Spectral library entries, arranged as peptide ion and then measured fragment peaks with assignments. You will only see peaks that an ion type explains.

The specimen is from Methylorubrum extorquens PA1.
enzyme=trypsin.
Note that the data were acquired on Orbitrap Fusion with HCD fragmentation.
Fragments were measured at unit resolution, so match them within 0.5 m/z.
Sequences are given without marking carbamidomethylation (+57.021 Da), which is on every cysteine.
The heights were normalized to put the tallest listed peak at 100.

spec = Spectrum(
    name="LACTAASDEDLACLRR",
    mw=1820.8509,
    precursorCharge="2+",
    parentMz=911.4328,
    mzs=[175.2, 418.3, 444.2, 516.9, 588.3, 739.5, 788.6, 789.5, 819.6, 902.6, 1032.6, 1034.5, 1217.7],
    intensities=[21, 14, 13, 43, 13, 12, 100, 25, 25, 93, 25, 29, 34],
    label=["y1", "a4", "y3", "y8++", "b6", "y13++", "y6", "y6 iso1", "y14++", "p-H2O++", "y8", "b10", "y10-NH3"]
)
Reliability: 0.99